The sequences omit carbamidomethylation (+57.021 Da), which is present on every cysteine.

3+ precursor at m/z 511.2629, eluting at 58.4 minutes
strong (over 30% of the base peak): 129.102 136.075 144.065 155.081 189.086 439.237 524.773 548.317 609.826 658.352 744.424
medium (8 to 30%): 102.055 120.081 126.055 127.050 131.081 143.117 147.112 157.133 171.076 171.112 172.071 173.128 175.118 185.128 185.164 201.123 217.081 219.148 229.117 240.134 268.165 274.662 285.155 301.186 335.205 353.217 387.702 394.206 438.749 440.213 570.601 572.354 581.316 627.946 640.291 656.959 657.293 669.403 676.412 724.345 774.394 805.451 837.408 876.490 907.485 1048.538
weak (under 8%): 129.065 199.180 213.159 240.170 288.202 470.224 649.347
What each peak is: 175.12 (y1 +R), 288.20 (y2 +L), 548.32 (y4 +PY), 274.66 (y4^2+), 676.41 (y5 +K), 805.45 (y6 +E), 876.49 (y7 +A), 438.75 (y7^2+), 1048.54 (y9 +GD), 524.77 (y9^2+), 581.32 (y10^2+ +I), 609.83 (y11^2+ +G), 658.35 (y12^2+ +P), 439.24 (y12^3+), 217.08 (b2 +DT), 649.35 (y12-18^2+), 189.09 (a2), 143.12 (internal GI-28), 155.08 (internal PG), 171.11 (internal GI), 268.17 (internal PGI), 440.21 (internal PGIGD), 102.06 (immonium E), 136.08 (immonium Y)
Candidate: DTPGIGDAEKPYLR (0.99)
Mods: none
Molecular formula: C67H106N18O23
Monoisotopic mass: 1530.7678 Da
Explained intensity: 58%
Backbone bonds with an ion: 10 of 13
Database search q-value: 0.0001
From protein: Importin N-terminal domain-containing protein (Mp_6g14940, A0AAF6BS56)
Protein positions: 82-95
Observed mass: 1530.767 Da
Order not shown by the fragments: D1-T2, G6-D7, P11-Y12

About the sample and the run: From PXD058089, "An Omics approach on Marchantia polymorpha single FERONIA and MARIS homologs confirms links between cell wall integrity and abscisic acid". Sample: Marchantia polymorpha. The study compares Marchantia polymorpha knock-down mutants of the FERONIA homolog (Mpfer-1) and the MARIS homolog (Mpmri-1) with wild-type Tak-1 and Tak-2 by transcriptomics and proteomics. It asks how these cell wall integrity components regulate defense and abscisic acid responses. Experimental condition: run type: fraction series; material: thallus with rhizoids; pooled conditions: Tak-1, Tak-2, Mpfer-1, Mpmri-1; extract: strong cation exchange fractionation; fraction: SCX fraction 7. Proteolytic enzyme: trypsin. Instrument: Q Exactive Plus (fragmentation by HCD).